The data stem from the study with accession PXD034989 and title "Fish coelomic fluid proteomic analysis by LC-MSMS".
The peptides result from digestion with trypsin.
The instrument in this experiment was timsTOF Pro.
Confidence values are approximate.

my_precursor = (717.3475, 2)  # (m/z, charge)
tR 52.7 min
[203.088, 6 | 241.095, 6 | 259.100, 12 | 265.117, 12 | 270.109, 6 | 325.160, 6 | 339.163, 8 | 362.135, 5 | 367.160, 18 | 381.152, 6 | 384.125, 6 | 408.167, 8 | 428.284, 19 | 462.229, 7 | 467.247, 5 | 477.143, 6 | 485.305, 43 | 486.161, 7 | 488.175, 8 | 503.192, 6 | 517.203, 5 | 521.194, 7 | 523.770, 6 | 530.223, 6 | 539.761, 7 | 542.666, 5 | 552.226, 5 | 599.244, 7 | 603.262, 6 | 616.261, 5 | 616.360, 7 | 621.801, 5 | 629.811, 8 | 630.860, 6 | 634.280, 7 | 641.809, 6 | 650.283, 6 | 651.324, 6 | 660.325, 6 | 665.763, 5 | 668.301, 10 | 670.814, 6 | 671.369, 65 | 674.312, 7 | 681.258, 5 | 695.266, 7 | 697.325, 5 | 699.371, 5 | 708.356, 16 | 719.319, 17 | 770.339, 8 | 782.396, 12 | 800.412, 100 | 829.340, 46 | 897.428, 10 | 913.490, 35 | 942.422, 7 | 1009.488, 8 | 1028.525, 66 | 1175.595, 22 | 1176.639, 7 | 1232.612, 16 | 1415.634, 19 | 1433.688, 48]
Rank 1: NSGFDIEGEGPALK, 99%
Modified residues: none
Molecular formula: C62H96N16O23
Theoretical neutral mass: 1432.6834 Da
Precursor error: -2.1 ppm
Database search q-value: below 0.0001
Observed mass: 1432.680 Da
Order not shown by the fragments: G8-E9, P11-K14
Peak annotations:
[203.088, 6 <?> | 241.095, 6 <b3-18> | 259.100, 12 <b3> | 265.117, 12 <?> | 270.109, 6 <?> | 325.160, 6 <?> | 339.163, 8 <?> | 362.135, 5 <?> | 367.160, 18 <?> | 381.152, 6 <?> | 384.125, 6 <?> | 408.167, 8 <?> | 428.284, 19 <y4> | 462.229, 7 <?> | 467.247, 5 <?> | 477.143, 6 <?> | 485.305, 43 <y5> | 486.161, 7 <?> | 488.175, 8 <?> | 503.192, 6 <b5-18> | 517.203, 5 <?> | 521.194, 7 <b5> | 523.770, 6 <?> | 530.223, 6 <?> | 539.761, 7 <?> | 542.666, 5 <?> | 552.226, 5 <?> | 599.244, 7 <?> | 603.262, 6 <?> | 616.261, 5 <b6-18> | 616.360, 7 <?> | 621.801, 5 <?> | 629.811, 8 <?> | 630.860, 6 <?> | 634.280, 7 <b6> | 641.809, 6 <?> | 650.283, 6 <?> | 651.324, 6 <y13-18^2> | 660.325, 6 <y13^2> | 665.763, 5 <?> | 668.301, 10 <?> | 670.814, 6 <?> | 671.369, 65 <y7> | 674.312, 7 <?> | 681.258, 5 <?> | 695.266, 7 <?> | 697.325, 5 <?> | 699.371, 5 <?> | 708.356, 16 <?> | 719.319, 17 <?> | 770.339, 8 <?> | 782.396, 12 <y8-18> | 800.412, 100 <y8> | 829.340, 46 <?> | 897.428, 10 <?> | 913.490, 35 <y9> | 942.422, 7 <?> | 1009.488, 8 <?> | 1028.525, 66 <y10> | 1175.595, 22 <y11> | 1176.639, 7 <?> | 1232.612, 16 <y12> | 1415.634, 19 <?> | 1433.688, 48 <parent>]